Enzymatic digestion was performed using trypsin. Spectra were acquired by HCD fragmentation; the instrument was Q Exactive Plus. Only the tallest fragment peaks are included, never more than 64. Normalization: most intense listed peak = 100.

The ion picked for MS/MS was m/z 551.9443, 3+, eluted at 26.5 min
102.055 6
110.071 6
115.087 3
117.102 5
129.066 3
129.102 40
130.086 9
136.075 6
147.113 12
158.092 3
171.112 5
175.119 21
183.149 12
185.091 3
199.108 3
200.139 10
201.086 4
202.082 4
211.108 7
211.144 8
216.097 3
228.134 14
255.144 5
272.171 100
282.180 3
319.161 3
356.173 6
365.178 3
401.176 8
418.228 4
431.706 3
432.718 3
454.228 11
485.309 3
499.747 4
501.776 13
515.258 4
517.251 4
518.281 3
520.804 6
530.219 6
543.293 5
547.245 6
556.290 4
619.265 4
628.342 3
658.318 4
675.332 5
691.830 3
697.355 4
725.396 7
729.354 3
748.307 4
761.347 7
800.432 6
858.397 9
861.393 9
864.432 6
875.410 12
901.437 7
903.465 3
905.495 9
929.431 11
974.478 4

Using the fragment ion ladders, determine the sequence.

Neutral mass 1652.811 Da (precursor m/z 551.9443, 3+).

y-ion series, C-terminus onward, starting at 19.018 (water plus a proton):
y1 175.119: +156.101 = R
y2 272.171: +97.052 = P
y? 515.258: +243.087 = a mass that would fit D + Q, or E + N, or G + W
y? 628.342: +113.084 = L/I
y? 725.396: +97.054 = P
Gap between the last y ion and the whole peptide (MH+): 928.42 = an unassigned stretch

Series: b; read from: N-terminus; start: a proton (1.007):
b? 401.176: +400.169 = an unassigned stretch
b? 530.219: +129.043 = E
b? 658.318: +128.099 = K
b? 729.354: +71.036 = A
b? 858.397: +129.043 = E
b? 929.431: +71.034 = A

From these steps alone: [400.169]EKAEAPL[243.087]PR. Leu and Ile weigh the same, so both are written L.

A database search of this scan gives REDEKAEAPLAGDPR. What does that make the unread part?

400.169 = RED (calculated 400.171)
243.087 = AGD (calculated 243.086)
The peptide's calculated mass is 1652.812 Da.

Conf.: 99%
Annotated peaks: imm. E at 102.055, int(AG) at 129.066, y1-NH3 at 158.092, y1 at 175.119, int(PL-CO) at 183.149, int(KA) at 200.139, int(AE) at 201.086, int(PL) at 211.144, y2-NH3 at 255.144, y2 at 272.171, int(APL) at 282.180, b6-H2O++ at 356.173, b6++ at 365.178, b3 at 401.176, y9-H2O++ at 454.228, y5 at 515.258, b4 at 530.219, y6 at 628.342, b5 at 658.318, b13++ at 691.830, y7 at 725.396, b6 at 729.354, b7 at 858.397, a8 at 901.437, b8 at 929.431